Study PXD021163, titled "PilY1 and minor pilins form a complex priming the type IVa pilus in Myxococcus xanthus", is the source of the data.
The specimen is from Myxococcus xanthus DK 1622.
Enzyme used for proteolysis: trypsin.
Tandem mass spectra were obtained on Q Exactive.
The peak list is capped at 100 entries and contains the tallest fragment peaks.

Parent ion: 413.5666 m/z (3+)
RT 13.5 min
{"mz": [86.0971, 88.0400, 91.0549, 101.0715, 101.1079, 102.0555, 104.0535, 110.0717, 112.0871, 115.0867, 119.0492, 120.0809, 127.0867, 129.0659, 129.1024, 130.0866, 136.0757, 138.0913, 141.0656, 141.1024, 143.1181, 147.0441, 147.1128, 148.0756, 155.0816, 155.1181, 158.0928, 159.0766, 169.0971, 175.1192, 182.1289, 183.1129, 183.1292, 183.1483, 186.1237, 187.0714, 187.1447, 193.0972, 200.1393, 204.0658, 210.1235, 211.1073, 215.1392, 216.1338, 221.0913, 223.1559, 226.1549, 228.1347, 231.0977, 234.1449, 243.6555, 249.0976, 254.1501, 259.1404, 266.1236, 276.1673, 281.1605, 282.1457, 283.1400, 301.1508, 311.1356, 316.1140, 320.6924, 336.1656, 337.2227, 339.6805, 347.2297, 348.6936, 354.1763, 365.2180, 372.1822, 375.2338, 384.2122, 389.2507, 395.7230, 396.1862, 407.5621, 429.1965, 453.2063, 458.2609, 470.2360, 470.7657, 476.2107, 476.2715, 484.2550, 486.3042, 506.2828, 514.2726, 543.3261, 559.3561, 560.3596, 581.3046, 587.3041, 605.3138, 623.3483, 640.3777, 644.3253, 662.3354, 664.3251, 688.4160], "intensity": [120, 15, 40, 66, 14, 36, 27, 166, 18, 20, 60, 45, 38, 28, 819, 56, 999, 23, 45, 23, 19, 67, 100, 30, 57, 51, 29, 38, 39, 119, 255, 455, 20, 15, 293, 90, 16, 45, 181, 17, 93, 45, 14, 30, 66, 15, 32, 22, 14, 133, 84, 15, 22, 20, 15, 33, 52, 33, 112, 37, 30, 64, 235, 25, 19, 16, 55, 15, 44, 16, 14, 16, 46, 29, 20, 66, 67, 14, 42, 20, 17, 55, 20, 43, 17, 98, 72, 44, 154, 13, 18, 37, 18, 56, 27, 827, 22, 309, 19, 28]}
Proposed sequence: QVADGKPGPITR
Confidence: 99%
Other possibilities: none
Calculated monoisotopic mass: 1237.6779 Da | Mass error: +0.1 ppm | Cleavages seen: 8 of 11 | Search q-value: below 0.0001 | Protein match: Branched-chain-amino-acid aminotransferase (ilvE, Q1D827) | Protein's organism: Myxococcus xanthus
Labelled peaks: y1 at 175.1192, y2 at 276.1673, y3 at 389.2507, y4 at 486.3042, y4++ at 243.6555, y5 at 543.3261, y6 at 640.3777, y6++ at 320.6924, y9++ at 470.7657, y10++ at 506.2828, b2 at 228.1347, y1-NH3 at 158.0928, y2-NH3 at 259.1404, y3-H2O++ at 186.1237, y6-NH3 at 623.3483, b2-H2O at 210.1235, b2-NH3 at 211.1073, b3-H2O at 281.1605, b3-NH3 at 282.1457, b4-H2O at 396.1862, b5-H2O at 453.2063, b6-H2O at 581.3046, b7-H2O++ at 339.6805, a1 at 101.0715, a2 at 200.1393, precursor-H2O+++ at 407.5621, int DGK at 301.1508, int PGPI at 365.2180, imm(L/I) at 86.0971, imm(D) at 88.0400, imm(K) at 101.1079, imm(R-NH3) at 112.0871